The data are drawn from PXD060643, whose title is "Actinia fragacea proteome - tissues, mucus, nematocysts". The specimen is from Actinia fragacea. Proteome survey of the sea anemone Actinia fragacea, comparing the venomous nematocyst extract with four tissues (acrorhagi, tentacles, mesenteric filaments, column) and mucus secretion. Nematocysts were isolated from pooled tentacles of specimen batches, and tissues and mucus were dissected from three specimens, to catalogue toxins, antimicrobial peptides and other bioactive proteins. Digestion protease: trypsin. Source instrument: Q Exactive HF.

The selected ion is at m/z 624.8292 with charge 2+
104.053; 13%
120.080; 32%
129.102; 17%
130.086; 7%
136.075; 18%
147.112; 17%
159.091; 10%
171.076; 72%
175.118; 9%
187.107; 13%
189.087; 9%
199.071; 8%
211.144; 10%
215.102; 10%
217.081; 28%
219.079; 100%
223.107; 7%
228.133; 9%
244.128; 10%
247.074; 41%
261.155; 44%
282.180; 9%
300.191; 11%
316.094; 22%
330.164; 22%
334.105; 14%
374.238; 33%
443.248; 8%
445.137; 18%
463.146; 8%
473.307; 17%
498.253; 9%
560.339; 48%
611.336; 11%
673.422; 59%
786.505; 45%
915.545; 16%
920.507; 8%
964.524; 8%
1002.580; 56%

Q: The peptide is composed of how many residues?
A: Length: 11 residues.

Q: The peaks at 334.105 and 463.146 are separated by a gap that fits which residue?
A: Measured gap 129.041 versus residue mass 129.043: a match to glutamate (E).

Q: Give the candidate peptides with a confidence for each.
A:
- DMSELLSVINK, 99%

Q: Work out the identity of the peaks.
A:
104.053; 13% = imm(M)
120.080; 32% = n/a
129.102; 17% = y1-H2O
130.086; 7% = y1-NH3
136.075; 18% = n/a
147.112; 17% = y1
159.091; 10% = n/a
171.076; 72% = n/a
175.118; 9% = n/a
187.107; 13% = internal SV
189.087; 9% = internal SE-CO
199.071; 8% = internal SE-H2O
211.144; 10% = n/a
215.102; 10% = n/a
217.081; 28% = internal SE
219.079; 100% = a2
223.107; 7% = n/a
228.133; 9% = internal IN
244.128; 10% = y2-NH3
247.074; 41% = b2
261.155; 44% = y2
282.180; 9% = internal LSV-H2O
300.191; 11% = internal LSV
316.094; 22% = b3-H2O
330.164; 22% = internal SEL
334.105; 14% = b3
374.238; 33% = y3
443.248; 8% = internal SELL
445.137; 18% = b4-H2O
463.146; 8% = b4
473.307; 17% = y4
498.253; 9% = n/a
560.339; 48% = y5
611.336; 11% = n/a
673.422; 59% = y6
786.505; 45% = y7
915.545; 16% = y8
920.507; 8% = n/a
964.524; 8% = n/a
1002.580; 56% = y9

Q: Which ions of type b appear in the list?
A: b2, b3 and b4.

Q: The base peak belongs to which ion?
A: The ion a2 gives the peak at m/z 219.079; it corresponds to the first 2 residues (DM), charge 1+, minus CO.

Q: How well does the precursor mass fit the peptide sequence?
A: Calculated m/z 624.8288 implies an error of +0.6 ppm.